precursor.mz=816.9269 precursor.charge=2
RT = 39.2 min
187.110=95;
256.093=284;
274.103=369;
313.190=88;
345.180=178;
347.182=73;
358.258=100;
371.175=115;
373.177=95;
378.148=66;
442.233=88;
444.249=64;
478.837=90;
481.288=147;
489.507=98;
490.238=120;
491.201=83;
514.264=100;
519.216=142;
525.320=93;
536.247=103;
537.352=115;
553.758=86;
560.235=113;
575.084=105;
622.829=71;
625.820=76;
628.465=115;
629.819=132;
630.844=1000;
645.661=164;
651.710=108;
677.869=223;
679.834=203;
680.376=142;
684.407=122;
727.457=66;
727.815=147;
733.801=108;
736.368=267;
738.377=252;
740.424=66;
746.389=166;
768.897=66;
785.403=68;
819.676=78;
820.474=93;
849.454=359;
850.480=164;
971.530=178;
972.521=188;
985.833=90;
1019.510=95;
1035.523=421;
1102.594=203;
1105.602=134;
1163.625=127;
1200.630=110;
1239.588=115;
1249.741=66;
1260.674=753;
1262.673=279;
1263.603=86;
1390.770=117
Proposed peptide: GTDVPKWISIMTER
Probability: 99%
Chemical formula: C72H117N19O22S
Theoretical neutral mass: 1631.8341 Da
Mass error: +3.1 ppm
Explained intensity: 42%
Backbone bonds with an ion: 7 of 13
Protein match: Annexin A2 (ANXA2, A2SW69)
Location: 207-220
Measured neutral mass: 1631.839 Da
Residues the ladder does not order: G1-D3, S9-I10, M11-R14
Assigned peaks: y4+ = 536.25; y6+ = 736.37; y7+ = 849.45; y8+ = 1035.52; y9+ = 1163.63; y10+ = 1260.67; y10++ = 630.84; y11++ = 680.38; b3+ = 274.10; b4+ = 373.18; y4-NH3+ = 519.22; b3-H2O+ = 256.09; a4+ = 345.18; int(PKWI) = 525.32

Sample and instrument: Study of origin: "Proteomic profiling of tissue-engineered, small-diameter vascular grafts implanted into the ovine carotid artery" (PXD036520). Sampled organism(s): Ovis aries. enzyme=trypsin. MS used: timsTOF Pro.